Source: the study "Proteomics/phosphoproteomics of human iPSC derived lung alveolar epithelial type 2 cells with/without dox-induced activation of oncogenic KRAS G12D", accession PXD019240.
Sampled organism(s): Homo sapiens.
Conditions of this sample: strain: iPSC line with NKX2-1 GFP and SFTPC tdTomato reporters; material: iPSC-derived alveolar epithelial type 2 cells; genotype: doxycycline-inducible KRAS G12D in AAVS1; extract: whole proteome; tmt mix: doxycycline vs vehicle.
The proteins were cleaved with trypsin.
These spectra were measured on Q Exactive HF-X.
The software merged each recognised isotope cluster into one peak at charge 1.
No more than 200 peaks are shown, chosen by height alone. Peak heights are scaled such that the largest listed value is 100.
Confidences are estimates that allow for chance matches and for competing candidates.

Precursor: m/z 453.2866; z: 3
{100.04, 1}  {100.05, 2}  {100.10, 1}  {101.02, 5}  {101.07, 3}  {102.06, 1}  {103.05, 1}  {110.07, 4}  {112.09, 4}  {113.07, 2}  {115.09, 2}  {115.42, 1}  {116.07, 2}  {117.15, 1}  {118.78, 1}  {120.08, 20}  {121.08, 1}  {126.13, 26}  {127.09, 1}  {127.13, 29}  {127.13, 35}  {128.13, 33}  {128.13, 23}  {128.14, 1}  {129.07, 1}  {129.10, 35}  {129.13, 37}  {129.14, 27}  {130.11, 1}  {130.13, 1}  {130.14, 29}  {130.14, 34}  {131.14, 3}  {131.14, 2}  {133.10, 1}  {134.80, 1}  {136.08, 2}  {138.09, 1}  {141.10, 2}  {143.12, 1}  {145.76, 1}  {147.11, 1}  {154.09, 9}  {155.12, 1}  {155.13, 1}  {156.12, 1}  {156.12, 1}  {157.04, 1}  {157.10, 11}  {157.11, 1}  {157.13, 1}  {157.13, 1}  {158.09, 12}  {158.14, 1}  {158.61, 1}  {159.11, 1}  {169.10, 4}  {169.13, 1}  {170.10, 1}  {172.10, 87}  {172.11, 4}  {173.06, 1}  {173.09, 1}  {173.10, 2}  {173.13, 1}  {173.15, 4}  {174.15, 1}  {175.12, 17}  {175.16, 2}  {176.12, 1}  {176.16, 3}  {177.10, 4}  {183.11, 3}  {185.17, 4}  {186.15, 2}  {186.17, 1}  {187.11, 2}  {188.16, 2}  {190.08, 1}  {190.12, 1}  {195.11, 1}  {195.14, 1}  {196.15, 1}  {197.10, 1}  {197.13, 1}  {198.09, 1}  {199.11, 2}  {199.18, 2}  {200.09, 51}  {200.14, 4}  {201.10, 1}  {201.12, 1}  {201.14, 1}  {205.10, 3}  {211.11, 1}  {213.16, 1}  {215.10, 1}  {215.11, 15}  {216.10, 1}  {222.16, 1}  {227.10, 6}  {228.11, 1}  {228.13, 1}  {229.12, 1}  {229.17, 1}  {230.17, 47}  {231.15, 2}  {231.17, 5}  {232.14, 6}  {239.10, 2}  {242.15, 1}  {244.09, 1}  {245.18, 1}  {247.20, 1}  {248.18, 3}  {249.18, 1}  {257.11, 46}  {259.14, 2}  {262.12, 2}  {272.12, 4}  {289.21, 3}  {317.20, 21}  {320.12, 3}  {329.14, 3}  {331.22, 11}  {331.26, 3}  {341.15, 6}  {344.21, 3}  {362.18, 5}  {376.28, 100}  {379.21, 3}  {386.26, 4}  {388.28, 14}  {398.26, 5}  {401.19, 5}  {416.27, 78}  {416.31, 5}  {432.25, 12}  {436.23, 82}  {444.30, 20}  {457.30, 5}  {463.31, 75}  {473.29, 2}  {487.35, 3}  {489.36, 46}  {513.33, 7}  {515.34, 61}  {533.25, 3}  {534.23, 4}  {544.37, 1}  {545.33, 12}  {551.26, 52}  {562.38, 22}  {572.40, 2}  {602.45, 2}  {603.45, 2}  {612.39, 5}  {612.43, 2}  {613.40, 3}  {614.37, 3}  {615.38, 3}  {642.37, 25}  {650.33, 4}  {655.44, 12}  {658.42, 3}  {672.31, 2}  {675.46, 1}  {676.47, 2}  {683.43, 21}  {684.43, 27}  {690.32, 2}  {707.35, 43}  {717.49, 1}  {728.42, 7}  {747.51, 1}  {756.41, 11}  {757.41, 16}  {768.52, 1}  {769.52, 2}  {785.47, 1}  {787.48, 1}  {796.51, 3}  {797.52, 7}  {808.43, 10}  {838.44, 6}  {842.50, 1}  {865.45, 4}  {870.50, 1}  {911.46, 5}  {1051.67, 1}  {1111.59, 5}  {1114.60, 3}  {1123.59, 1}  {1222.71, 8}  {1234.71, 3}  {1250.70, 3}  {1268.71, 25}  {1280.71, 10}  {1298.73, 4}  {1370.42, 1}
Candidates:
- [TMT6plex]-SVPENLLK[TMT6plex] - 0.99
PTMs: a TMT 6/10/11-plex tag on the N-terminus and a TMT 6/10/11-plex tag on K8
Elemental formula: C56[13C]8H110N12[15N]2O17
Error: -0.2 ppm
Species: Homo sapiens
Precursor neutral mass: 1356.838 Da
Identified fragments: 102.06 = immonium E; 126.13 = reporter; 127.13 = reporter; 127.13 = reporter; 128.13 = reporter; 128.13 = reporter; 128.14 = reporter; 129.13 = reporter; 129.14 = reporter; 130.13 = reporter; 130.14 = reporter; 130.14 = reporter; 131.14 = reporter; 131.14 = reporter; 230.17 = intact tag; 231.17 = intact tag M+1; 245.18 = y2++; 289.21 = a1+; 317.20 = b1+; 341.15 = int(PEN); 376.28 = y1+; 388.28 = a2+; 398.26 = b2-H2O+; 416.27 = b2+; 489.36 = y2+; 513.33 = b3+; 602.45 = y3+; 614.37 = a4+; 642.37 = b4+; 728.42 = a5+; 756.41 = b5+